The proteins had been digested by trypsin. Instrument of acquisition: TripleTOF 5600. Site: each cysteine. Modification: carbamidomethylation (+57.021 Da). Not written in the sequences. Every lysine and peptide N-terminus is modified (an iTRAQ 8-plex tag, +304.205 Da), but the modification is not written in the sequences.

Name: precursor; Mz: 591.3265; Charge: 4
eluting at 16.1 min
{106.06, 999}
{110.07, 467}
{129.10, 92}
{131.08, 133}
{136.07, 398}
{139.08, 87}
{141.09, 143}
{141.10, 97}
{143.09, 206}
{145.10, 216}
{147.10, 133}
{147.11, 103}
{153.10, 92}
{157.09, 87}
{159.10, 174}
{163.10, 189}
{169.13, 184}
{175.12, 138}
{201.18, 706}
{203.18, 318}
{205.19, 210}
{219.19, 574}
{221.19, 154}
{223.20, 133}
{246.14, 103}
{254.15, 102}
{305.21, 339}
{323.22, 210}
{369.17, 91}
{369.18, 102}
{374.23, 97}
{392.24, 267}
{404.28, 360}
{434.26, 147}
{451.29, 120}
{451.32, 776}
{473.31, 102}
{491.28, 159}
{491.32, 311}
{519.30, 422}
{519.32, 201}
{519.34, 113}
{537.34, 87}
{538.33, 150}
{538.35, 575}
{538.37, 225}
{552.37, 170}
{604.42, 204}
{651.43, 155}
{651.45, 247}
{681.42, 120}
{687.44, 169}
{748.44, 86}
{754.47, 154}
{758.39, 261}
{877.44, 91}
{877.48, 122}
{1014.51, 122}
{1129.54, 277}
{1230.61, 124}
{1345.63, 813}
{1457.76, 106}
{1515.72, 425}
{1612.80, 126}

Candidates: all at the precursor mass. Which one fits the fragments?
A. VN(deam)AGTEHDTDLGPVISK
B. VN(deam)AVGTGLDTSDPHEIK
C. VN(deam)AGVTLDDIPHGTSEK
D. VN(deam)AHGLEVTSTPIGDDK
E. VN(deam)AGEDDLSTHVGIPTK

A
Matched b and y ions per candidate: 12 for A, 4 for B, 4 for C, 3 for D and 5 for E.

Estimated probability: 0.98
Marked peaks: 254.15 is int(GPV), 404.28 is b1, 451.32 is y1, 491.32 is a2, 519.30 is b2, 538.35 is y2, 651.43 is y3, 877.44 is b6, 1014.51 is b7, 1129.54 is b8, 1230.61 is b9, 1345.63 is b10, 1515.72 is b12, 1612.80 is b13